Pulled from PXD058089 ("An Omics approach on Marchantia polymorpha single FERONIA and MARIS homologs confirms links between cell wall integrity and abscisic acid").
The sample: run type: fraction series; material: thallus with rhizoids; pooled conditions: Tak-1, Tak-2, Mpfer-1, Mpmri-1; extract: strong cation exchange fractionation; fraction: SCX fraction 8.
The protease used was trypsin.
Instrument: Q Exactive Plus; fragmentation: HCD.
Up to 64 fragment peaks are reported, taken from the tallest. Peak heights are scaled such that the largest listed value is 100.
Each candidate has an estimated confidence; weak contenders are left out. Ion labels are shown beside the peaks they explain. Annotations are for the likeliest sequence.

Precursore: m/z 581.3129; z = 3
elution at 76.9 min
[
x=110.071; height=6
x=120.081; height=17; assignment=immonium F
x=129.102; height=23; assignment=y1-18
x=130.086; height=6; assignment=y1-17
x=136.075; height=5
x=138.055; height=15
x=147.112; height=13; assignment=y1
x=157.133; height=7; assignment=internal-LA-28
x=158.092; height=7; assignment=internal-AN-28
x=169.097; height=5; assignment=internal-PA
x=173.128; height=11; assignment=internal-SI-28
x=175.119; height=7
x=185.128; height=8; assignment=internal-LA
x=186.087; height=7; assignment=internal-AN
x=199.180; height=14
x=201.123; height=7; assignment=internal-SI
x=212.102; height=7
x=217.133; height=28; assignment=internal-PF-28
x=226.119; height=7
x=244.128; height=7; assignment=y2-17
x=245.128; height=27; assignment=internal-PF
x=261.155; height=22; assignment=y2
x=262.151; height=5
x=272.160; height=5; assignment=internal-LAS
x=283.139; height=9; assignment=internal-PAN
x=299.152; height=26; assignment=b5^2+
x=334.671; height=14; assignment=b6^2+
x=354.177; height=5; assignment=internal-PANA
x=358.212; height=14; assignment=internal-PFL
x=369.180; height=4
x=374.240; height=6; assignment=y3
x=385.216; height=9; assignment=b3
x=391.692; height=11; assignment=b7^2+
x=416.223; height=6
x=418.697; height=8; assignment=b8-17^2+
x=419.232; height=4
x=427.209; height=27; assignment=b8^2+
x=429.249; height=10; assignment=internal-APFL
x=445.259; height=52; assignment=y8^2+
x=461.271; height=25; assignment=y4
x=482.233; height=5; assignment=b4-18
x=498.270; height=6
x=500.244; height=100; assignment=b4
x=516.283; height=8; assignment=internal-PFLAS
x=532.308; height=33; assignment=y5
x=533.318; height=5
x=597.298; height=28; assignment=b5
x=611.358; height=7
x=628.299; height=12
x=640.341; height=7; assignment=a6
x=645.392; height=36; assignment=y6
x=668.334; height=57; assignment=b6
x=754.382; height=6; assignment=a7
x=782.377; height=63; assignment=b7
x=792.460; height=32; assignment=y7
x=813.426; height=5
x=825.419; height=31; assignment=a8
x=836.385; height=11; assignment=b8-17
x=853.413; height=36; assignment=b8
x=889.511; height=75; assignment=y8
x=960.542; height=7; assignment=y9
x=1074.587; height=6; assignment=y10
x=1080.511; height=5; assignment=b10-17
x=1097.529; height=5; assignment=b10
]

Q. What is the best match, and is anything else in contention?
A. RLDDPANAPFLASINK
How sure: confident

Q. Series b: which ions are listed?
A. b3, b4, b5, b6, b7, b8 and b10.

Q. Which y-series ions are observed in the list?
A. y1, y2, y3, y4, y5, y6, y7, y8, y9 and y10.

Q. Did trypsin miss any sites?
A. 1 found, after R1.

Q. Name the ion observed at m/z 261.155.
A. The ion observed at m/z 261.155 is y2. It represents the last 2 residues (NK), charge 1+.